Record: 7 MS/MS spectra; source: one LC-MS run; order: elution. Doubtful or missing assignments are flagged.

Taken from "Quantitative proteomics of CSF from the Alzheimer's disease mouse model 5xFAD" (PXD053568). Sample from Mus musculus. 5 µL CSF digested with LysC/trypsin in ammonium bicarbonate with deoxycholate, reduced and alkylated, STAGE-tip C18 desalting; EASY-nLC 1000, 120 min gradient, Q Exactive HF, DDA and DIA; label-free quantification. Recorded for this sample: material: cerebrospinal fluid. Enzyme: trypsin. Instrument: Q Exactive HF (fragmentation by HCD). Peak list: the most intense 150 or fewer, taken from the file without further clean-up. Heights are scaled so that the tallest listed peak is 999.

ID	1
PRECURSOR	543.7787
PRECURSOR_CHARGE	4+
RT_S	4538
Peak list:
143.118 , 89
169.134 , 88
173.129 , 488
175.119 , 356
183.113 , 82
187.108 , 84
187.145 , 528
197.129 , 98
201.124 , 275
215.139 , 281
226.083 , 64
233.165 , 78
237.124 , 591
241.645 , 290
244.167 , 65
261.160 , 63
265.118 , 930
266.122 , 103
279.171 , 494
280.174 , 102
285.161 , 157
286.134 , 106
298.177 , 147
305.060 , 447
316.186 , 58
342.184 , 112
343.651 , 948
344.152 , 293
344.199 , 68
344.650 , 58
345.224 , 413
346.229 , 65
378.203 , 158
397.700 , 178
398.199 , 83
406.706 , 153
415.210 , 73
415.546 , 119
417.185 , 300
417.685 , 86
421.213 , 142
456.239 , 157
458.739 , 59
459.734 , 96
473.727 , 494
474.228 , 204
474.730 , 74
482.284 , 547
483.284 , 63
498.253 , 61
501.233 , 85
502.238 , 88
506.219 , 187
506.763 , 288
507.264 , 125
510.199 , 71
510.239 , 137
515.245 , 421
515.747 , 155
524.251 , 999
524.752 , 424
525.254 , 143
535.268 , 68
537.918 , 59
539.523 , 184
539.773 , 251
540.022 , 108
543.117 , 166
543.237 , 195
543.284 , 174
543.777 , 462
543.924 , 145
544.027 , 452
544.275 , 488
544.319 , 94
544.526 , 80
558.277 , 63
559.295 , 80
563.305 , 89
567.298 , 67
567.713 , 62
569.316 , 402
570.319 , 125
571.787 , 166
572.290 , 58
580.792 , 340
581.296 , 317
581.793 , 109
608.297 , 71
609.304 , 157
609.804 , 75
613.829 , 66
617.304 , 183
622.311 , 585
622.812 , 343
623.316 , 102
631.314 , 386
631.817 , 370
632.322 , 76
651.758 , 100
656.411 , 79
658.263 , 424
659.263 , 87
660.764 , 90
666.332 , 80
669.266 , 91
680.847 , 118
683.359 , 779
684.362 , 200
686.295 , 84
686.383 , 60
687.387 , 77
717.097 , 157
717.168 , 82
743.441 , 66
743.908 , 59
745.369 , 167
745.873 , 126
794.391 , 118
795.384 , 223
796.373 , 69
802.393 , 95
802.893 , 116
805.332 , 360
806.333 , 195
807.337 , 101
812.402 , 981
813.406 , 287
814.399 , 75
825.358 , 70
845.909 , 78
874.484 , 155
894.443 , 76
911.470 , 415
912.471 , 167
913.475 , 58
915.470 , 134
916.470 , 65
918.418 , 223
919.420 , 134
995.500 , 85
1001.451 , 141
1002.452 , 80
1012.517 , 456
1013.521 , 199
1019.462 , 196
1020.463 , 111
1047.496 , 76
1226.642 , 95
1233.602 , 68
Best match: M[Oxidation]RPSTD[Dehydrated]FLTITVENSHGLR
Confidence in the match: 0.40
Competing matches: M[Oxidation]RPS[Dehydrated]TDFLTITVENSHGLR (confidence 0.25); M[Oxidation]RPST[Dehydrated]DFLTITVENSHGLR (confidence 0.20)
The site of the modification is ambiguous.
Labelled peaks for the first candidate:
TV-28 internal 173.129
y1 175.119
TV-18 internal 183.113
LT-28 internal 187.145
LT-18 internal 197.129
TV internal 201.124
LT internal 215.139
FL-28 internal 233.165
y4^2 241.645
FL internal 261.160
y5^2 285.161
b2-18 286.134
TIT-18 internal 298.177
TIT internal 316.186
y6^2 342.184
b6^2 343.651
b6^2 13C 344.152
b6^2 13C2 344.650
y3 345.224
y3 13C 346.229
y7-18^2 397.700
y7-18^2 13C 398.199
y7^2 406.706
b7^2 417.185
b7^2 13C 417.685
y8^2 456.239
b8^2 473.727
b8^2 13C 474.228
b8^2 13C2 474.730
y4 482.284
y4 13C 483.284
y9-17^2 498.253
y9^2 506.763
y9^2 13C 507.264
b9-18^2 515.245
b9-18^2 13C 515.747
b9^2 524.251
b9^2 13C 524.752
b9^2 13C2 525.254
precursor-17^4 539.523
precursor-17^4 13C 539.773
precursor-17^4 13C2 540.022
precursor^4 543.777
precursor^4 13C 544.027
precursor^4 13C2 544.275
precursor^4 13C3 544.526
y10^2 563.305
y5 569.316
y5 13C 570.319
b10-18^2 571.787
b10-18^2 13C 572.290
b10^2 580.792
b10^2 13C 581.296
b10^2 13C2 581.793
y11^2 613.829
b11-18^2 622.311
b11-18^2 13C 622.812
b11-18^2 13C2 623.316
b11^2 631.314
b11^2 13C 631.817
b11^2 13C2 632.322
y6-17 666.332
b6-17 669.266
b12^2 680.847
y6 683.359
y6 13C 684.362
b6 686.295
y13^2 743.908
b13^2 745.369
b13^2 13C 745.873
y7-18 794.391
b14^2 802.393
b14^2 13C 802.893
y7 812.402
y7 13C 813.406
b15^2 845.909
y8-17 894.443
y8 911.470
y8 13C 912.471
y8 13C2 913.475
y9-17 995.500
y9 1012.517
y9 13C 1013.521
b9 1047.496
y11 1226.642

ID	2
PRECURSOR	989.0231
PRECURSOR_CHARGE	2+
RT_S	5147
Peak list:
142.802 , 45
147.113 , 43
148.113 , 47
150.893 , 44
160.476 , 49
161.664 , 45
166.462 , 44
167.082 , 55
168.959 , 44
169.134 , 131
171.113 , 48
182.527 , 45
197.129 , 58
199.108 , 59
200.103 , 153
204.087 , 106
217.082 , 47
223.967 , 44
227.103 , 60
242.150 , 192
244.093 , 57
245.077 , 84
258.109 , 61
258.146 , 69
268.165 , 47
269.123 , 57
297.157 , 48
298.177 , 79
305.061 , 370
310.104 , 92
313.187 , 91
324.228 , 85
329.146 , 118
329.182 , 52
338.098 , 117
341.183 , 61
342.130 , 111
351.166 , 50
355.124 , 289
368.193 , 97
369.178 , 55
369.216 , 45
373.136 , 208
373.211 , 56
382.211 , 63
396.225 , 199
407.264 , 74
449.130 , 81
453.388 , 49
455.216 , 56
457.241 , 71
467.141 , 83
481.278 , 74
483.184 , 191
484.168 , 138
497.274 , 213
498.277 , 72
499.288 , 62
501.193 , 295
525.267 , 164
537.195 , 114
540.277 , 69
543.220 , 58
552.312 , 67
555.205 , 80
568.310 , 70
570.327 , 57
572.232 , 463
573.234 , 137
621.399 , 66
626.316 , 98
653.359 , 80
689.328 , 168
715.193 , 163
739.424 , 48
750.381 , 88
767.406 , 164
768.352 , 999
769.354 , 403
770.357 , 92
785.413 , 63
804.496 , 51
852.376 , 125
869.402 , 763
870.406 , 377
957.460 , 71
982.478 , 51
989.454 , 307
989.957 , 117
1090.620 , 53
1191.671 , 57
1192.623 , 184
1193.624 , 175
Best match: IQASVATNPIITPVAQEN[Ammonia-loss]Q
Confidence in the match: 0.45
Competing matches: IQASVATNPIITPVAQENQ[Ammonia-loss] (confidence 0.25)
The site of the modification is ambiguous.
Labelled peaks for the first candidate:
PV-28 internal 169.134
VA internal 171.113
PV internal 197.129
TP internal 199.108
QA internal 200.103
b2 242.150
y2 244.093
QE internal 258.109
ASV internal 258.146
PVA internal 268.165
TPV internal 298.177
b3 313.187
PII internal 324.228
AQE internal 329.146
ASVA internal 329.182
y3-18 355.124
TPVA internal 369.216
y3 373.136
b4-18 382.211
PVAQ internal 396.225
b5-18 481.278
y4-18 483.184
y4-17 484.168
b5 499.288
y4 501.193
PVAQE internal 525.267
b6-18 552.312
y5-17 555.205
b6 570.327
y5 572.232
y5 13C 573.234
PIITPV internal 621.399
b7-18 653.359
b8-18 767.406
y7 768.352
y7 13C 769.354
y7 13C2 770.357
b8 785.413
y8-17 852.376
y8 869.402
y8 13C 870.406
y9 982.478
b11-18 1090.620
b12-18 1191.671
y11 1192.623
y11 13C 1193.624

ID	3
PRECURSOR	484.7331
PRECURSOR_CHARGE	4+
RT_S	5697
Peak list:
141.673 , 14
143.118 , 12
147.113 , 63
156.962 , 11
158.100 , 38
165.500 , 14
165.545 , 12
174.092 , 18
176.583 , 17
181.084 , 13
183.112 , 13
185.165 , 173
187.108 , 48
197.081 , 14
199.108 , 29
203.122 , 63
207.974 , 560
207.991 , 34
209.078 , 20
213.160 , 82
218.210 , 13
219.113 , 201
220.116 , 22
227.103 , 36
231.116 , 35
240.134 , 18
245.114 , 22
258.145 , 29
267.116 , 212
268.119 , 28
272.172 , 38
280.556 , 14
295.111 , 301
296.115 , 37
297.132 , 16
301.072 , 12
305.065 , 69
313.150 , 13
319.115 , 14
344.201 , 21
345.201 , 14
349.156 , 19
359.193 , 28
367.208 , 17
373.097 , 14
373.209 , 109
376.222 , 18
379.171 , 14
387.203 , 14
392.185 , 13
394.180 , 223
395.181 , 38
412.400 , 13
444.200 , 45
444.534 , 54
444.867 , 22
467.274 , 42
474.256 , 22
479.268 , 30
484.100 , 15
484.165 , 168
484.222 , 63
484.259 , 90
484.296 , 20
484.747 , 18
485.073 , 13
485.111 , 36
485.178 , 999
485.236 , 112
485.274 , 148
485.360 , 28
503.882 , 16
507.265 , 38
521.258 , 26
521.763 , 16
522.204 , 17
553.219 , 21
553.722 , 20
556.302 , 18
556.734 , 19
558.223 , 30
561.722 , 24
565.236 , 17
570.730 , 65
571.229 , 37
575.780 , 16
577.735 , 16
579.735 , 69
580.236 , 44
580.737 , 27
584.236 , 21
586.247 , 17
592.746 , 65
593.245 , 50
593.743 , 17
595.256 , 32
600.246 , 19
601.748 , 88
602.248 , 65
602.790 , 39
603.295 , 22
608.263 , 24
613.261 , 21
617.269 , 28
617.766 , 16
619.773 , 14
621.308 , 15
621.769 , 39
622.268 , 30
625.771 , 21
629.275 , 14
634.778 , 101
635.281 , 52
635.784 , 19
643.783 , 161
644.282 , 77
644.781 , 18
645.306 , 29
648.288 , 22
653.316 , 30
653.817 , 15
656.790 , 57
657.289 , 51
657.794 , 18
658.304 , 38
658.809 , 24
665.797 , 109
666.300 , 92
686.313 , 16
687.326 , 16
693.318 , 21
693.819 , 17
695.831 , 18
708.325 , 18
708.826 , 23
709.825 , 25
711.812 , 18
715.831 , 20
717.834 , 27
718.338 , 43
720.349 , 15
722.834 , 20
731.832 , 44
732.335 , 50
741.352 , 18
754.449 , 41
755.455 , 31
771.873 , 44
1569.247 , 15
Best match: YMVLVPSQLYTETPEK and a calcium ion in place of two protons (+37.947 Da), position not fixed by the fragments
Confidence in the match: 0.90
Labelled peaks:
y1 147.113
y3^2 187.108
y2-18 258.145
a2 267.116
a2 13C 268.119
b2 295.111
b2 13C 296.115
PSQ internal 313.150
MVL internal 344.201
y3 373.209
b3 394.180
b3 13C 395.181
y4 474.256
a4 479.268
b4 507.265
y9-17^2 565.236
y10-18^2 608.263
y10^2 617.269
y10^2 13C 617.766
y11-18^2 656.790
y11-18^2 13C 657.289
y11-18^2 13C2 657.794
y11^2 665.797
y11^2 13C 666.300
y13^2 771.873

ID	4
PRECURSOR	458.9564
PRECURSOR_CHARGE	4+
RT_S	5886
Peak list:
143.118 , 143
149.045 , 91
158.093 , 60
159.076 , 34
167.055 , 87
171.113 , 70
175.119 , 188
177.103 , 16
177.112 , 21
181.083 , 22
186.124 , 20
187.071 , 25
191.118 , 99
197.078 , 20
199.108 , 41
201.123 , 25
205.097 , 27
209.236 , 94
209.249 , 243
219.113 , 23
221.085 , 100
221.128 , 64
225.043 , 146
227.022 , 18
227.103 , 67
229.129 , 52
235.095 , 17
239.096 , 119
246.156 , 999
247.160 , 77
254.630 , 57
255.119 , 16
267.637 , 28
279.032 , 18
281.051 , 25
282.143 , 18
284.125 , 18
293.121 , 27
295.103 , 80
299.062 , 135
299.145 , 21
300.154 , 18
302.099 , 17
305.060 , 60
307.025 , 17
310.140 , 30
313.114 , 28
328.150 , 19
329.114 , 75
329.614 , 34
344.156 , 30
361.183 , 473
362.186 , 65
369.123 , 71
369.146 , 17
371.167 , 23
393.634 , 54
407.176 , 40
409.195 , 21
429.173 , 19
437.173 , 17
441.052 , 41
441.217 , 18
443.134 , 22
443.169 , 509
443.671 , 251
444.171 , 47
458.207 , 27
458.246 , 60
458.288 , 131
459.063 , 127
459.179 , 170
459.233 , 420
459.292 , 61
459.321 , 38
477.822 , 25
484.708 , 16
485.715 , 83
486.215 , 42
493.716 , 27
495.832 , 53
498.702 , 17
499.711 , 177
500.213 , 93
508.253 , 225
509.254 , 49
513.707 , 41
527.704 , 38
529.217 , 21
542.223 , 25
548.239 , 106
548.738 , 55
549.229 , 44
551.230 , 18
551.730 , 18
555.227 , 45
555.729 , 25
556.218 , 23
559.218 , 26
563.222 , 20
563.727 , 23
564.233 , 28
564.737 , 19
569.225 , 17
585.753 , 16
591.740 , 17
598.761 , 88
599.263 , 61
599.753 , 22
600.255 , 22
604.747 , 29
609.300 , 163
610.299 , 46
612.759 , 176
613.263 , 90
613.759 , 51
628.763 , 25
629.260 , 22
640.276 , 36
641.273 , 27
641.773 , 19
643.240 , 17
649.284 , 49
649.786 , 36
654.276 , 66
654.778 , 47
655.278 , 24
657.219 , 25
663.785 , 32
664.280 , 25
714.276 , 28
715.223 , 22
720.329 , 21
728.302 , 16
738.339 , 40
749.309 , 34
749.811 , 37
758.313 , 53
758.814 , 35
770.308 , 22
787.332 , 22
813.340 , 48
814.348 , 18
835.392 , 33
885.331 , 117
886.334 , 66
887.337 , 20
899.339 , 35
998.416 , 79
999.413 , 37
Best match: VAFGEDIDLPETFDAR + a calcium ion in place of two protons (+37.947 Da) (site open)
Confidence in the match: 0.90
Protein's organism: Mus musculus
Labelled peaks:
a2 143.118
y1-17 158.093
DA-28 internal 159.076
b2 171.113
y1 175.119
FG-28 internal 177.103
DA internal 187.071
AF-28 internal 191.118
PE-28 internal 199.108
FG internal 205.097
AF internal 219.113
PE internal 227.103
y2-17 229.129
y2 246.156
y2 13C 247.160
y4^2 254.630
PET-18 internal 310.140
PET internal 328.150
y3-17 344.156
y3 361.183
y3 13C 362.186
y7-18^2 409.195
y4 508.253
y4 13C 509.254
y5 609.300
y5 13C 610.299
b6 657.219
y6-18 720.329
y6 738.339
y13-18^2 749.309
y13-17^2 749.811
y13^2 758.313
y13^2 13C 758.814
b7 770.308
y7 835.392
b8 885.331
b8 13C 886.334
b8 13C2 887.337
b9 998.416
b9 13C 999.413

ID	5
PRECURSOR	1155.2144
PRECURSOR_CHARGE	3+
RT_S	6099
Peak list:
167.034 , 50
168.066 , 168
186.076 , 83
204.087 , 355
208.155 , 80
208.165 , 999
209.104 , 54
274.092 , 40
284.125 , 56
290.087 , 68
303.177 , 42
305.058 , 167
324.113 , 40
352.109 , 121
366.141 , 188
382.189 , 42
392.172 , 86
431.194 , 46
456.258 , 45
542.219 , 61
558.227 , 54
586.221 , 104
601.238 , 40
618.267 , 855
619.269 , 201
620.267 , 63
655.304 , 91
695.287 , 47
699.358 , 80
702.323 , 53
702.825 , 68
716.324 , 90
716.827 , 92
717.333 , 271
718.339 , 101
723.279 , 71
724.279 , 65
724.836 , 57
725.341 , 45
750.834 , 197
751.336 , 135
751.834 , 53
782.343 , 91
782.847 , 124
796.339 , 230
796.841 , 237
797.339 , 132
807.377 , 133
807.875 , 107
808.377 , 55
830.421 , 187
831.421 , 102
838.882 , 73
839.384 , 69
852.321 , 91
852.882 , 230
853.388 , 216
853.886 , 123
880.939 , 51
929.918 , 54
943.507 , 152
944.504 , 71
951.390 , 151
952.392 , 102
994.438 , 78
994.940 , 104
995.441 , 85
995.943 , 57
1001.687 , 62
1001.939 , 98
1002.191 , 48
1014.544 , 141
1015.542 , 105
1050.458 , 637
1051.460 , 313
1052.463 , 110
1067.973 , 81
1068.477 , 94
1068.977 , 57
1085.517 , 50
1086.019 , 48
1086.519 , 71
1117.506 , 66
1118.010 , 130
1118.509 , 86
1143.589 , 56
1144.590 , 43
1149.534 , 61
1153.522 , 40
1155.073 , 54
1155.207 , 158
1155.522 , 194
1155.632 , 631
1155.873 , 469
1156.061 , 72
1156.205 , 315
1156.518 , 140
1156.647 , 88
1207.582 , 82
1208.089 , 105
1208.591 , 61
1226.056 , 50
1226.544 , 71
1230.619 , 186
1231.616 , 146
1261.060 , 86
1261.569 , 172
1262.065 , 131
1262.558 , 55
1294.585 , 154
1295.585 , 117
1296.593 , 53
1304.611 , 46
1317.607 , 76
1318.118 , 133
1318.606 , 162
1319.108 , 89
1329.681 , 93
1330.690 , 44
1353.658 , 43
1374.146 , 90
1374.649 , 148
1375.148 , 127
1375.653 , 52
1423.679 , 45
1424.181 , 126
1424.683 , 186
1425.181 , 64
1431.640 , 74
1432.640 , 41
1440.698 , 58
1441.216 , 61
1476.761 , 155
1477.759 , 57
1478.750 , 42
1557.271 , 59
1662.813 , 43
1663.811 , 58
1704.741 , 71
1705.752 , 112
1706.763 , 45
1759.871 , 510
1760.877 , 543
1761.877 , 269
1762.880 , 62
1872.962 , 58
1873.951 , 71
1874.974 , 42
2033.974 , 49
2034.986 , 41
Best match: C[Pyro-carbamidomethyl]AHPHHEVVPFHC[Carbamidomethyl]LPGEFVSEALLVPEGC[Carbamidomethyl]R
Confidence in the match: 0.70
Labelled peaks:
AH internal 209.104
PGE internal 284.125
a3 324.113
b3 352.109
PFH internal 382.189
y3 392.172
PGEF internal 431.194
PFHC[Carbamidomethyl] internal 542.219
a5 558.227
b5 586.221
y5-17 601.238
y5 618.267
y5 13C 619.269
PFHC[Carbamidomethyl]L internal 655.304
a6 695.287
PHHEVV internal 699.358
b12^2 716.324
b12^2 13C 716.827
y6 717.333
y6 13C 718.339
b6 723.279
b6 13C 724.279
b13^2 796.339
b13^2 13C 796.841
b13^2 13C2 797.339
y7 830.421
y7 13C 831.421
b7 852.321
b14^2 852.882
b14^2 13C 853.388
b14^2 13C2 853.886
b16^2 929.918
y8 943.507
y8 13C 944.504
b8 951.390
b8 13C 952.392
b17^2 994.438
b17^2 13C 994.940
b17^2 13C2 995.441
b17^2 13C3 995.943
y9 1014.544
y9 13C 1015.542
b9 1050.458
b9 13C 1051.460
b9 13C2 1052.463
b18^2 1067.973
b18^2 13C 1068.477
b18^2 13C2 1068.977
y19^2 1085.517
y19^2 13C 1086.019
y19^2 13C2 1086.519
b19^2 1117.506
b19^2 13C 1118.010
b19^2 13C2 1118.509
y10 1143.589
y10 13C 1144.590
precursor-17^3 1149.534
precursor^3 1155.207
y21^2 1207.582
y21^2 13C 1208.089
y21^2 13C2 1208.591
y11 1230.619
y11 13C 1231.616
b22^2 1261.060
b22^2 13C 1261.569
b22^2 13C2 1262.065
b22^2 13C3 1262.558
b11 1294.585
b11 13C 1295.585
b11 13C2 1296.593
b23^2 1317.607
b23^2 13C 1318.118
y12 1329.681
y12 13C 1330.690
b24^2 1374.146
b24^2 13C 1374.649
b24^2 13C2 1375.148
b24^2 13C3 1375.653
b25^2 1423.679
b25^2 13C 1424.181
b25^2 13C2 1424.683
b25^2 13C3 1425.181
b12 1431.640
b12 13C 1432.640
y13 1476.761
y13 13C 1477.759
y13 13C2 1478.750
y15 1662.813
y15 13C 1663.811
b14 1704.741
b14 13C 1705.752
b14 13C2 1706.763
y16 1759.871
y16 13C 1760.877
y16 13C2 1761.877
y16 13C3 1762.880
y17 1872.962
y17 13C 1873.951

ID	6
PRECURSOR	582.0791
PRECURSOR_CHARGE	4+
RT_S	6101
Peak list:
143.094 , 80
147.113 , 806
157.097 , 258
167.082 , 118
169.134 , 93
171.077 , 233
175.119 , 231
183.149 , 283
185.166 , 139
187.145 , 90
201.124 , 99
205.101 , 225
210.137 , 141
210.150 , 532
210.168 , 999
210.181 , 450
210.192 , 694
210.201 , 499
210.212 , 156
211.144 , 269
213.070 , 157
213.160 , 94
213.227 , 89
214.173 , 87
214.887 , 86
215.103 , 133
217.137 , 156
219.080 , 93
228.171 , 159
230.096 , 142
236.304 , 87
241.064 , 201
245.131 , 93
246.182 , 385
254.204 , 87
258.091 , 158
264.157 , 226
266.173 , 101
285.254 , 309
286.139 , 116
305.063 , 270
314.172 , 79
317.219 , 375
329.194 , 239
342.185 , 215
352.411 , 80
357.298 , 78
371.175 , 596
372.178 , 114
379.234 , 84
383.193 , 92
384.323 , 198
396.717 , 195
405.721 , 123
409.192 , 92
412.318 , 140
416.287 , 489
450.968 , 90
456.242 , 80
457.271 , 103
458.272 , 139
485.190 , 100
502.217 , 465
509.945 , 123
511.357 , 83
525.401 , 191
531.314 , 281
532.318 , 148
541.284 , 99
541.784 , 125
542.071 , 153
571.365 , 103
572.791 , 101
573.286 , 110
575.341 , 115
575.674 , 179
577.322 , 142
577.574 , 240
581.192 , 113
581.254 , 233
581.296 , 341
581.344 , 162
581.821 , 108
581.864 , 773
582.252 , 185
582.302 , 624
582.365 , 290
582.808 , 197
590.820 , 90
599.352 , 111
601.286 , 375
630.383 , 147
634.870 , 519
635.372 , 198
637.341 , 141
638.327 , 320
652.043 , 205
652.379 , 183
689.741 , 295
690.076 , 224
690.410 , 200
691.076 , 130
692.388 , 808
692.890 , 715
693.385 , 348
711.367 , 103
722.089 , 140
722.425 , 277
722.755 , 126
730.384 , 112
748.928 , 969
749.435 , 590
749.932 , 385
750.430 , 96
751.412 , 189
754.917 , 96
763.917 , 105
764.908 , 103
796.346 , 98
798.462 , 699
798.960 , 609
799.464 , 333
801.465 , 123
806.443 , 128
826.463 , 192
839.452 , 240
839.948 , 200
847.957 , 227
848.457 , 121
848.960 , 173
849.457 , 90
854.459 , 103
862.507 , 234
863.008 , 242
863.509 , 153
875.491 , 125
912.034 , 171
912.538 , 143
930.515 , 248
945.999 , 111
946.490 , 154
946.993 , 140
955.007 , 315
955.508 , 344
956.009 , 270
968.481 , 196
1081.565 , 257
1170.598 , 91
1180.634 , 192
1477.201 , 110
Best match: C[Carbamidomethyl]PLMVKVLDAVRGSPAVDVAVK selected as M+1
Confidence in the match: 0.99
Calculated mass: 2323.2756 Da | Protein's organism: Mus musculus | Residues the ladder does not order: K6-V7, V11-S14, P15-A16
Labelled peaks:
y1 147.113
PL-28 internal 183.149
VL-28 internal 185.166
PL internal 211.144
VL internal 213.160
VD internal 215.103
LM-28 internal 217.137
y2-18 228.171
a2 230.096
LM internal 245.131
y2 246.182
b2 258.091
DAV internal 286.139
VDV internal 314.172
y3 317.219
PLM internal 342.185
b3 371.175
b3 13C 372.178
PAVD internal 383.193
b7-18^2 405.721
y4 416.287
b4 502.217
y5 531.314
y5 13C 532.318
a5 573.286
y17^3 575.341
y17^3 13C 575.674
precursor-18^4 577.322
precursor-17^4 577.574
y12^2 599.352
b5 601.286
y6 630.383
y13^2 634.870
y13^2 13C 635.372
y19^3 652.043
y19^3 13C 652.379
y20^3 689.741
y20^3 13C 690.076
y20^3 13C2 690.410
y14^2 692.388
y14^2 13C 692.890
b6-18 711.367
y21^3 722.089
y21^3 13C 722.425
y21^3 13C2 722.755
y15^2 748.928
y15^2 13C 749.435
y15^2 13C2 749.932
y15^2 13C3 750.430
b14^2 763.917
b16-17^2 839.452
b16-17^2 13C 839.948
b16^2 847.957
b16^2 13C 848.457
b16^2 13C2 848.960
b16^2 13C3 849.457
y17^2 862.507
y17^2 13C 863.008
y17^2 13C2 863.509
y18^2 912.034
y18^2 13C 912.538
b18-18^2 945.999
b18-17^2 946.490
b18-17^2 13C 946.993
b18^2 955.007
b18^2 13C 955.508
b18^2 13C2 956.009

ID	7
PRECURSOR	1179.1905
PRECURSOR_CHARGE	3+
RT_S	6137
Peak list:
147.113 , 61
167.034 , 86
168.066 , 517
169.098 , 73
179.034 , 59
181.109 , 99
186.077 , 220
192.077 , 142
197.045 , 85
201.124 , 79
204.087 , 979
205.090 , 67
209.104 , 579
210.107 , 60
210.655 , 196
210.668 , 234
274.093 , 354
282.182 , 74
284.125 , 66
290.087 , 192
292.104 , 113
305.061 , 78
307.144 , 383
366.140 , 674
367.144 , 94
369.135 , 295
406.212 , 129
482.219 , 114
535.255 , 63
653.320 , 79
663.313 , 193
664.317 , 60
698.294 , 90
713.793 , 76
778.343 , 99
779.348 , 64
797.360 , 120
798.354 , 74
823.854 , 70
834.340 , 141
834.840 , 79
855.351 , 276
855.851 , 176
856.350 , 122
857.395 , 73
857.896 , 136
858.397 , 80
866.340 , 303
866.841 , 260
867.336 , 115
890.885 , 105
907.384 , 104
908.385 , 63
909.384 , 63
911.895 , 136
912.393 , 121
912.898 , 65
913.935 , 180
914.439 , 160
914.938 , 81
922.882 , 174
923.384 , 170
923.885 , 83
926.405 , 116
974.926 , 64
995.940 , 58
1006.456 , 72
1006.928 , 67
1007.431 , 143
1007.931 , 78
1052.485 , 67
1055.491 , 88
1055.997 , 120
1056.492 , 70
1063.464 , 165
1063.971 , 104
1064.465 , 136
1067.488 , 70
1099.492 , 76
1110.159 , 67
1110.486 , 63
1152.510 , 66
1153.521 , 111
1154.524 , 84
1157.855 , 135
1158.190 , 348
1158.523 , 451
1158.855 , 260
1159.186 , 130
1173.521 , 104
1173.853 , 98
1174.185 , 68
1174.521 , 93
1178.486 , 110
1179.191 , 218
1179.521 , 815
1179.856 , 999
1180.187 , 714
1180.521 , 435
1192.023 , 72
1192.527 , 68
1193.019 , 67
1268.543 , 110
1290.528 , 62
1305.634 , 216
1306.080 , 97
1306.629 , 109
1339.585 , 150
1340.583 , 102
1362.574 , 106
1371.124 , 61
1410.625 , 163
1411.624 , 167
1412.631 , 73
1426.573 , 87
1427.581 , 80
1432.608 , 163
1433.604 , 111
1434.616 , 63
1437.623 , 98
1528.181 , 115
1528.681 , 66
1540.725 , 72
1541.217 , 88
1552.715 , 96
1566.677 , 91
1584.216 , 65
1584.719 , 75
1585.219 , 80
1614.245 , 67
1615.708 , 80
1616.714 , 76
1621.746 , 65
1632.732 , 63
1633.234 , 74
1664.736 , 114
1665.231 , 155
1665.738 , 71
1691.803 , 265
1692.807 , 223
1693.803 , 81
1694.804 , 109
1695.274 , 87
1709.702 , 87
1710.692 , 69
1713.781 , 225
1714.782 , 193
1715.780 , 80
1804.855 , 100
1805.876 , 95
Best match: AHC[Carbamidomethyl]LSEVEHDTM[Oxidation]PADLPAIAADFVEDQEVC[Carbamidomethyl]K and a sodium ion in place of a proton (+21.982 Da), position not fixed by the fragments
Confidence in the match: 0.90
Protein's organism: Mus musculus
Labelled peaks:
y1 147.113
a2 181.109
b2 209.104
b2 13C 210.107
LPA internal 282.182
PAD internal 284.125
y2 307.144
b3 369.135
y3 406.212
b4 482.219
y4 535.255
y5 663.313
y5 13C 664.317
b6 698.294
b12^2 713.793
y6 778.343
y6 13C 779.348
b7 797.360
b15^2 855.351
b15^2 13C 855.851
b15^2 13C2 856.350
y15^2 857.395
y15^2 13C 857.896
y15^2 13C2 858.397
y7 907.384
y7 13C 908.385
y7 13C2 909.384
b16^2 911.895
b16^2 13C 912.393
b16^2 13C2 912.898
y16^2 913.935
y16^2 13C 914.439
y16^2 13C2 914.938
b8 926.405
b18^2 995.940
y8 1006.456
b19^2 1052.485
y19^2 1055.491
y19^2 13C 1055.997
y19^2 13C2 1056.492
b9 1063.464
b9 13C 1064.465
y9 1153.521
y9 13C 1154.524
precursor-64^3 1157.855
precursor-64^3 13C 1158.190
precursor-64^3 13C2 1158.523
precursor-64^3 13C3 1158.855
precursor-17^3 1173.521
precursor-17^3 13C 1173.853
precursor-17^3 13C2 1174.185
precursor-17^3 13C3 1174.521
precursor^3 1179.191
precursor^3 13C 1179.521
precursor^3 13C2 1179.856
precursor^3 13C3 1180.187
b22^2 1192.023
b22^2 13C 1192.527
b22^2 13C2 1193.019
y10 1290.528
b24-18^2 1306.080
b12-64 1362.574
y25-18^2 1410.625
b12 1426.573
b12 13C 1427.581
y12 1432.608
y12 13C 1433.604
y12 13C2 1434.616
y28^2 1584.216
y28^2 13C 1584.719
y28^2 13C2 1585.219
b15 1709.702
b15 13C 1710.692
y15 1713.781
y15 13C 1714.782
y15 13C2 1715.780